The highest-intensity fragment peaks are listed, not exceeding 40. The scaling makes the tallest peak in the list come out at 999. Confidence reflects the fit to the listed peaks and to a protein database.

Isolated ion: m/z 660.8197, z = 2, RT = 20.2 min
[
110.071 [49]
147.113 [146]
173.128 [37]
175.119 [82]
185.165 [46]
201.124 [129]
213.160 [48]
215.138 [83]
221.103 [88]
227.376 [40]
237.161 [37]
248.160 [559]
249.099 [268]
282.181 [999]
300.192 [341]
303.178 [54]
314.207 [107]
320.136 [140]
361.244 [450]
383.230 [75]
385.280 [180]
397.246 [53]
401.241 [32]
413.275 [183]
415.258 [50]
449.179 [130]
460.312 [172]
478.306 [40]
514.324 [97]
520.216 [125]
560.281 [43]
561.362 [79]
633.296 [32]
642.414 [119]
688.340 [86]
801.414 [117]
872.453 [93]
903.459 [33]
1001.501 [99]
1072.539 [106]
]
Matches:
1. (-17.03)-QHAEALQQEQR [99%]
Mods: cyclisation to pyroglutamate on the N-terminus
Molecular formula: C54H85N19O20
Theoretical neutral mass: 1319.6218 Da
Precursor error: +2.3 ppm
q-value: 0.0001
Protein match: TRAF3-interacting protein 1 (TRAF3IP1, Q8TDR0)
Location: 627-637
Taxon: Homo sapiens
Residues whose order the peaks leave open: Q1-H2, Q8-E9
Interpreted peaks:
| m/z | ion |
|---|---|
| 110.071 | immonium H |
| 175.119 | y1 |
| 221.103 | a2 |
| 249.099 | b2 |
| 303.178 | y2 |
| 320.136 | b3 |
| 449.179 | b4 |
| 520.216 | b5 |
| 560.281 | y4 |
| 633.296 | b6 |
| 688.340 | y5 |
| 872.453 | y7 |
| 1001.501 | y8 |
| 1072.539 | y9 |

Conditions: The sample was sourced from Homo sapiens. Experimental condition: strain: ARPE-19; material: small extracellular vesicles. The proteins were cleaved with trypsin. Acquired on Q Exactive HF.